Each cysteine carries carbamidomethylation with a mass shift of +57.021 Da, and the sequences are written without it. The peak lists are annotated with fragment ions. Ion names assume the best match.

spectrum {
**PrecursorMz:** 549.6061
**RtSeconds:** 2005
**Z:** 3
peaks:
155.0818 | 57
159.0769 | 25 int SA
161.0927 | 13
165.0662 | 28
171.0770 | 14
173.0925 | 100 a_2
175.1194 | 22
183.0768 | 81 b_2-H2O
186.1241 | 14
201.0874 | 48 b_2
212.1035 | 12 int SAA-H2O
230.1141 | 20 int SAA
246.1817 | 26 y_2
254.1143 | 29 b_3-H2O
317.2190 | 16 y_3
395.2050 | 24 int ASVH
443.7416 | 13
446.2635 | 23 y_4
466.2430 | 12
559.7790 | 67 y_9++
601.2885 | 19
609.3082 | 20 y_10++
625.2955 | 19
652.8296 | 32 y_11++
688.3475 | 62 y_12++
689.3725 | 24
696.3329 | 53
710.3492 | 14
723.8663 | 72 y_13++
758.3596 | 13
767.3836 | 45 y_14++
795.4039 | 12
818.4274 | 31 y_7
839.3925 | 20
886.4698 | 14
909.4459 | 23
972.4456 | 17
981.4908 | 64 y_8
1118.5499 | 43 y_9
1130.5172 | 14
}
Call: (ac)-ASAASVHYEKDEAVK - 85%
Molecular formula: C71H111N19O26 | Monoisotopic mass: 1645.7948 Da | Mass error: +1.0 ppm | Bonds covered: 11 of 14 | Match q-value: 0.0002 | From protein: glutathione transferase (GST sigma, Q5CCJ4) | Residues: 100-114 | Stretches of unproven order: E9-D11, V14-K15

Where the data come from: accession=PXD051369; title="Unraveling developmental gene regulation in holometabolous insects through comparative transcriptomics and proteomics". The sample analysed here came from Bombyx mori. Recorded for this sample: material: whole animal; time: pupa, day 3 post-pupation; stage: pupa. Proteins were cut into peptides with trypsin. Mass spectrometer: Orbitrap Exploris 480. Fragmentation method: HCD.